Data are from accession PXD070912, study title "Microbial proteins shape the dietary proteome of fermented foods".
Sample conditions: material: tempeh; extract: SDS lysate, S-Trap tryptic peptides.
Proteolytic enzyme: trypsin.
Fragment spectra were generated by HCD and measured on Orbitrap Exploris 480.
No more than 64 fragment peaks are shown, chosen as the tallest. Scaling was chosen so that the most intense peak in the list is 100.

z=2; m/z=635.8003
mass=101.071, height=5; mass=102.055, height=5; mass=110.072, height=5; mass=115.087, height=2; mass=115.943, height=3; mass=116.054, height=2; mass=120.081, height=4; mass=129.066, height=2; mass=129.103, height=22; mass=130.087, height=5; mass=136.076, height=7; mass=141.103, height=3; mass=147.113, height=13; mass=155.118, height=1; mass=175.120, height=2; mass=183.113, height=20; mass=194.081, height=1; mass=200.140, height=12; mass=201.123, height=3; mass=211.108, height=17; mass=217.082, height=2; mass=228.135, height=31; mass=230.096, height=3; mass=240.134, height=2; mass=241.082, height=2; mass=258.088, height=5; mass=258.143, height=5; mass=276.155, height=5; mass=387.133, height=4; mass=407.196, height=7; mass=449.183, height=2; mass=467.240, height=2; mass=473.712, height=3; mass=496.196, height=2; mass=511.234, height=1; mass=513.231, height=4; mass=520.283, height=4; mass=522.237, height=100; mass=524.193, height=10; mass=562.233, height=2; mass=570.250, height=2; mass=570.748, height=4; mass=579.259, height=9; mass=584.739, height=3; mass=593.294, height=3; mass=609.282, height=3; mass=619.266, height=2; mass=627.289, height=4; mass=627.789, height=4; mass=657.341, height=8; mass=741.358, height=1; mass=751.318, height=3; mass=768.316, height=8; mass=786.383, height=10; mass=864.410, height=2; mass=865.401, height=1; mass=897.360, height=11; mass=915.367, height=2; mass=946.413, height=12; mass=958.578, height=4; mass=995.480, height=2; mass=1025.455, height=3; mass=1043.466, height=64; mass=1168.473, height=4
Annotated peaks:
y1: 147.113
y2: 276.155
y3: 407.196
y4: 520.283
y5: 657.341
y6: 786.383
y7: 946.413
y7^2: 473.712
y8: 1043.466
y8^2: 522.237
y9^2: 579.259
b2: 228.135
b6: 751.318
b7: 864.410
y1-H2O: 129.103
y1-NH3: 130.087
y2-H2O: 258.143
y8-H2O: 1025.455
y8-H2O^2: 513.231
y9-H2O^2: 570.250
y9-NH3^2: 570.748
b2-NH3: 211.108
a2: 200.140
parent-NH3^2: 627.289
PC[Carbamidomethyl]E internal: 387.133
EHIM internal: 511.234
PC[Carbamidomethyl]EH internal: 524.193
PC[Carbamidomethyl]EHIM internal: 768.316
immonium E: 102.055
immonium H: 110.072
parent-NH3^2 13C: 627.789
Sequence: LNPC[Carbamidomethyl]EHIMEK
Reliability: 99%
Close rivals: -
Modifications: carbamidomethylation on C4
Calculated monoisotopic mass: 1269.5846 Da
Matched intensity: 77%
Cleavages seen: 9 of 9
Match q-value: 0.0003
Observed mass: 1269.586 Da
Specificity: one end was not made by the enzyme
Order not shown by the fragments: none